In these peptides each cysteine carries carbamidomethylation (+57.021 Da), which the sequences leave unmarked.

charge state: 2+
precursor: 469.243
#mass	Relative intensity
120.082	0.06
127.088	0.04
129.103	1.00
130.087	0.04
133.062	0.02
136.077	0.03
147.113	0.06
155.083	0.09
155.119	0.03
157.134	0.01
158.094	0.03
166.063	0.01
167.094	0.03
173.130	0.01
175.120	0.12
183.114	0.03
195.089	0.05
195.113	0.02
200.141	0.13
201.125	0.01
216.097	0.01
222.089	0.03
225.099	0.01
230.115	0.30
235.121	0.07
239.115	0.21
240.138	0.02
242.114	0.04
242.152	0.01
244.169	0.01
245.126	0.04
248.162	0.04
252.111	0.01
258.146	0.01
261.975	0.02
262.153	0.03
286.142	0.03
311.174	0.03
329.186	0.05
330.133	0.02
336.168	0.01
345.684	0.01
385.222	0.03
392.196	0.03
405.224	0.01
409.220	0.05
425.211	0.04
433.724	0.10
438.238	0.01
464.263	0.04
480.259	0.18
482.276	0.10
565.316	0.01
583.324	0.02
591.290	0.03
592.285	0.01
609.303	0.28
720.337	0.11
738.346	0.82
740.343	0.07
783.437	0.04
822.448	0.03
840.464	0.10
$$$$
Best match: AKEEAFSR, probability 99%
PTMs: none
Chemical formula: C40H64N12O14
Intensity explained: 44%
Observed mass: 936.471 Da
Stretches of unproven order: none
Matched peaks: y_6 738.346, y_5 609.303, y_4 480.259, b_2 200.141, y_1 175.120, y_6-H2O 720.337, y_7²⁺ 433.724, Imm-F 120.082, y_3 409.220, b_3 329.186, y_7-NH3²⁺ 425.211, y_2-NH3 245.126, b_2-NH3 183.114, y_2 262.153, y_5-H2O 591.290, y_1-NH3 158.094, y_3-NH3 392.196, b_3-H2O 311.174, internal-KE-H2O 240.138, internal-EEA 330.133, internal-KE 258.146

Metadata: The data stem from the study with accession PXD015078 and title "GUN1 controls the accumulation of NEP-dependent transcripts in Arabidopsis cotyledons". Sampled organism(s): Arabidopsis thaliana. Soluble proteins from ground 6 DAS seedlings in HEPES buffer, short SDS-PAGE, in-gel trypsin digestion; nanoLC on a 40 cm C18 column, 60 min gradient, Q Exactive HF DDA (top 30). The sample: strain: Col-0; genotype: wild type; material: seedlings (cotyledons); treatment: lincomycin; time: 6 days after sowing; extract: soluble protein fraction. Cleavage enzyme: trypsin.